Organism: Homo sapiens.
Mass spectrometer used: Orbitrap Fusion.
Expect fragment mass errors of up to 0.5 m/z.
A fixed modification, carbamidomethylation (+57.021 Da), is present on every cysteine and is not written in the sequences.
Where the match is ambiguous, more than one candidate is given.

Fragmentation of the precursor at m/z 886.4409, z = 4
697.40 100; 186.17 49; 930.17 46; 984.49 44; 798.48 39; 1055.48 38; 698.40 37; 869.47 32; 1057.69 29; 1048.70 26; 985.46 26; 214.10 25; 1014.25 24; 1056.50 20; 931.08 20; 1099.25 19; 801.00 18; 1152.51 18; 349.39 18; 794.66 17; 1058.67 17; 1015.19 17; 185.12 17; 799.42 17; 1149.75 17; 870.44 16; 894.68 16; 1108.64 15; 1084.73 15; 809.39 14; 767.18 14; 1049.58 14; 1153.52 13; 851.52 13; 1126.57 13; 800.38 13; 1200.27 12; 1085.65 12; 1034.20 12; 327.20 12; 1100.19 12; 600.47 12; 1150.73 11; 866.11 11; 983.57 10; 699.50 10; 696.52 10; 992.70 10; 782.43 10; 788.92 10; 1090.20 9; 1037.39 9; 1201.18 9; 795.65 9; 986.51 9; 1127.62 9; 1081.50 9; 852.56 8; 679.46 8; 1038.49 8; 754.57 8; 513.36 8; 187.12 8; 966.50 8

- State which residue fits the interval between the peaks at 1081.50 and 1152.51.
  Peak-to-peak difference 71.01; matches alanine (A), residue mass 71.04.

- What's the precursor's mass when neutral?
  3541.734 Da, i.e. (m/z − 1.00728) × 4.

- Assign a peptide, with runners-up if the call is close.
  NVLSDSR(+10)PAMAPGSSHLGAPASTTTAADATPSGSLAR(+10)
ID confidence: 99%
Alternatives: none

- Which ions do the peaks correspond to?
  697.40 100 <y7>; 186.17 49 <a2>; 930.17 46 <b19^2>; 984.49 44 <y10>; 798.48 39 <y8>; 1055.48 38 <y11>; 698.40 37 <y7+i>; 869.47 32 <y9>; 1057.69 29 <b22^2>; 1048.70 26 <b22-H2O^2>; 985.46 26 <y10+i>; 214.10 25 <b2>; 1014.25 24 <b21^2>; 1056.50 20 <y11+i>; 931.08 20 <?>; 1099.25 19 <b23-H2O^2>; 801.00 18 <?>; 1152.51 18 <b11>; 349.39 18 <y7^2>; 794.66 17 <?>; 1058.67 17 <?>; 1015.19 17 <?>; 185.12 17 <y1>; 799.42 17 <y8+i>; 1149.75 17 <b24-H2O^2>; 870.44 16 <y9+i>; 894.68 16 <b18^2>; 1108.64 15 <?>; 1084.73 15 <?>; 809.39 14 <b16^2>; 767.18 14 <?>; 1049.58 14 <?>; 1153.52 13 <b11+i>; 851.52 13 <?>; 1126.57 13 <y12>; 800.38 13 <?>; 1200.27 12 <b25-H2O^2>; 1085.65 12 <?>; 1034.20 12 <?>; 327.20 12 <b3>; 1100.19 12 <?>; 600.47 12 <y6>; 1150.73 11 <?>; 866.11 11 <b17^2>; 983.57 10 <?>; 699.50 10 <?>; 696.52 10 <?>; 992.70 10 <?>; 782.43 10 <b7>; 788.92 10 <?>; 1090.20 9 <?>; 1037.39 9 <?>; 1201.18 9 <?>; 795.65 9 <?>; 986.51 9 <?>; 1127.62 9 <y12+i>; 1081.50 9 <b10>; 852.56 8 <?>; 679.46 8 <y7-H2O>; 1038.49 8 <?>; 754.57 8 <?>; 513.36 8 <y5>; 187.12 8 <?>; 966.50 8 <y10-H2O>

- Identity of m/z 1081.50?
  Peak m/z 1081.50 -> b10: the first 10 residues (NVLSDSRPAM), charge 1+.

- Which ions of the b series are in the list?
  b2, b3, b7, b10, b11, b16, b17, b18, b19, b21 and b22.

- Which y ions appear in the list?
  y1, y5, y6, y7, y8, y9, y10, y11 and y12.